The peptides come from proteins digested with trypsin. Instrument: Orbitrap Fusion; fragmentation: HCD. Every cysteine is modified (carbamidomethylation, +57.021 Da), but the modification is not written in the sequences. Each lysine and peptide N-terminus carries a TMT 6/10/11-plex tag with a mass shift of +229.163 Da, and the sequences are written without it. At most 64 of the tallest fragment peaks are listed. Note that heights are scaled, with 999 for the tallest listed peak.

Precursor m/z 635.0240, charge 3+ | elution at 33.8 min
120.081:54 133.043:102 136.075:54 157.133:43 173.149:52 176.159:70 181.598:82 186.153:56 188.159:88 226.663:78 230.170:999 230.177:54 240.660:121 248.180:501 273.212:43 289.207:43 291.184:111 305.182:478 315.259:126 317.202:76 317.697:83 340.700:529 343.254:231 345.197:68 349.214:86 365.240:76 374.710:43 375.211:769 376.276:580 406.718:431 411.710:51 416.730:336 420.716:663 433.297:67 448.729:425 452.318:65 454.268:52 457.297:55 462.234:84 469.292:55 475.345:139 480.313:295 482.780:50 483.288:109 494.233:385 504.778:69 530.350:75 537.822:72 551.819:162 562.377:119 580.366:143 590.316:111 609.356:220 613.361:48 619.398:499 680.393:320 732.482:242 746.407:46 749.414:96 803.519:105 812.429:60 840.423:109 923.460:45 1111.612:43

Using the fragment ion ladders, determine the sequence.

The precursor m/z of 635.0240 at charge 3+ translates to a neutral mass of 1902.050 Da.

y ions read from the C-terminal end; the starting point is water plus a proton (19.018):
y1 376.276: +357.258 = K(+229.16)
y2 475.345: +99.069 = V
y3 562.377: +87.032 = S
y4 619.398: +57.021 = G
y5 732.482: +113.084 = L/I
y6 803.519: +71.037 = A
From: last y ion; to: whole peptide (MH+); difference: 1099.54 = residues not identified by this step

The b series is read from the N-terminus and starts from a proton (1.007):
b1 343.254: +342.247 = L/I with the terminal +229.16
b2 480.313: +137.059 = H
b3 609.356: +129.043 = E
b4 680.393: +71.037 = A
b5 840.423: +160.030 = C(+57.02)

Joining the ladders at b 840.423 and y 803.519: 260.12 = possibly L/I + M(+15.99), or P + Y

Combined: LHEAC(260.12 Da)ALGSVK. These steps give only the mass of each gap. Each L may be isoleucine.

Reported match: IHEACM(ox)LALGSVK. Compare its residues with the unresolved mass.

- M(ox)L: calculated 260.119, observed 260.12
Total: 1902.047 Da calculated, 1902.050 Da from the precursor.

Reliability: confident
Fragment assignments: 133.043 [imm C(cam)] | 230.170 [whole tag] | 240.660 [b2^2] | 305.182 [b3^2] | 315.259 [a1] | 340.700 [b4^2] | 343.254 [b1] | 376.276 [y1] | 411.710 [b5-H2O^2] | 420.716 [b5^2] | 452.318 [a2] | 475.345 [y2] | 480.313 [b2] | 494.233 [b6^2] | 562.377 [y3] | 609.356 [b3] | 619.398 [y4] | 680.393 [b4] | 732.482 [y5] | 803.519 [y6] | 812.429 [a5] | 840.423 [b5] | 923.460 [b6-CH4SO]